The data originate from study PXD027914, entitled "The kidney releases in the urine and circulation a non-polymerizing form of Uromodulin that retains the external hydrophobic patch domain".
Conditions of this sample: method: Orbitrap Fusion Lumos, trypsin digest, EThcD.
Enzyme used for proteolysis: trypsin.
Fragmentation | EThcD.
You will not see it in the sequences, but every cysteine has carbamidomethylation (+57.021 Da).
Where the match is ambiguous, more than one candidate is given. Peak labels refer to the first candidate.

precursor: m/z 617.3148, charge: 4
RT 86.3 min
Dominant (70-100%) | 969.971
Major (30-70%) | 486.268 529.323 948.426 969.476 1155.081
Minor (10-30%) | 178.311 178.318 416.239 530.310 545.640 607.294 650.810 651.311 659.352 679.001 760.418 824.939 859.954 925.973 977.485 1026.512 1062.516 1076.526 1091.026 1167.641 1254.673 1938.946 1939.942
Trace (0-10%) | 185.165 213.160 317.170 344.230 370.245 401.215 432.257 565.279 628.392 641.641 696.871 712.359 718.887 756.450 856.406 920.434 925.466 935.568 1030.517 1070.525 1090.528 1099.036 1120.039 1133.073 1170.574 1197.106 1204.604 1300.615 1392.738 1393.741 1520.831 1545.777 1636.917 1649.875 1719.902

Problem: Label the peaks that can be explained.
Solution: 185.165: a2; 213.160: b2; 317.170: z3; 344.230: c4; 416.239: z4; 432.257: y4; 529.323: z5; 530.310: c5; 607.294: c10²⁺; 628.392: z6; 650.810: c11²⁺; 651.311: c11²⁺ 13C; 659.352: c6; 679.001: b17³⁺; 756.450: z7; 760.418: z13²⁺; 824.939: z14²⁺; 856.406: c14²⁺; 920.434: c15²⁺; 948.426: c8; 969.476: z16²⁺; 969.971: c16²⁺; 977.485: y16²⁺; 1026.512: c17²⁺; 1062.516: z17²⁺; 1070.525: y17²⁺; 1076.526: c9; 1090.528: y18-NH3²⁺; 1091.026: z18²⁺; 1099.036: y18²⁺; 1155.081: c20²⁺; 1167.641: z10; 1254.673: z11; 1300.615: c11; 1392.738: z12+H; 1393.741: z12+H 13C; 1520.831: z13+H; 1649.875: z14+H; 1938.946: c16; 1939.942: c16 13C

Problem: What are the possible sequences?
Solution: IVGGWECEKHSQPWQVLVASR
Certainty: firm

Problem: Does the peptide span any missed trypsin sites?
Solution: 1 altogether: after K9.

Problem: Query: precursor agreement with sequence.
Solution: Calculated m/z: 617.3141; error: +1.1 ppm.

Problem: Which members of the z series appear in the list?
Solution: z3, z4, z5, z6, z7, z10, z11, z13, z14, z16, z17 and z18.

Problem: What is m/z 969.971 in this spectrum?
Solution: The signal at m/z 969.971 corresponds to c16²⁺, namely the first 16 residues (IVGGWECEKHSQPWQV), charge 2+.